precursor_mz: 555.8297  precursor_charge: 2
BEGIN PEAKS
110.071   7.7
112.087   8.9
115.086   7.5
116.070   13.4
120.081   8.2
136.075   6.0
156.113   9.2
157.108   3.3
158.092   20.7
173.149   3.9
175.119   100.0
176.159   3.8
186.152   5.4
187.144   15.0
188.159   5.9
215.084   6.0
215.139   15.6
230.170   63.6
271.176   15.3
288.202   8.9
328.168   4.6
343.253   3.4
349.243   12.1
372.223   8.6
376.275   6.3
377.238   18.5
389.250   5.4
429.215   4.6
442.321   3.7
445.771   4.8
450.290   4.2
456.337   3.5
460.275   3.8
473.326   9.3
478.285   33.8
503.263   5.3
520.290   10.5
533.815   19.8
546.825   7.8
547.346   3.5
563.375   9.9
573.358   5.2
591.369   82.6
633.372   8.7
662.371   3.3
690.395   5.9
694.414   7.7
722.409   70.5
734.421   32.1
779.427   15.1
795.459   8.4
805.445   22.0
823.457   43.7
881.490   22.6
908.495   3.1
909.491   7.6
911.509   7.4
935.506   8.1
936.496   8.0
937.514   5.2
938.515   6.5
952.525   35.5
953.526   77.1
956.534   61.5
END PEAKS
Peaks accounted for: [(175.119, "y1"), (288.202, "y2"), (389.250, "y3"), (520.290, "y4"), (633.372, "y5"), (734.421, "y6"), (377.238, "b1"), (478.285, "b2"), (591.369, "b3"), (722.409, "b4"), (823.457, "b5"), (157.108, "y1-H2O"), (158.092, "y1-NH3"), (271.176, "y2-NH3"), (372.223, "y3-NH3"), (503.263, "y4-NH3"), (460.275, "b2-H2O"), (573.358, "b3-H2O"), (805.445, "b5-H2O"), (349.243, "a1"), (450.290, "a2"), (563.375, "a3"), (694.414, "a4"), (795.459, "a5"), (546.825, "p-H2O 2+"), (187.144, "int(TL-CO)"), (215.139, "int(TL)"), (112.087, "Imm-R-NH3"), (120.081, "Imm-F"), (230.170, "tag ion")]
Sequences that fit:
- (tmt)-FTLMTLR - confident, 99%
Mods: a TMT 6/10/11-plex tag on the N-terminus
Molecular formula: C48[13C]4H88N11[15N]O12S
Calculated mass: 1109.6470 Da
Precursor mass error: -1.9 ppm
Matched intensity: 62%
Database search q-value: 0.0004
Observed mass: 1109.645 Da

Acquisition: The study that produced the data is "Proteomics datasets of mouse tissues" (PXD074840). Sampled organism(s): Mus musculus. Recorded for this sample: strain: C57BL/6N; sex: male and female mixed in TMT set. The digest was prepared with trypsin. Data were collected with HCD fragmentation on Orbitrap Exploris 240.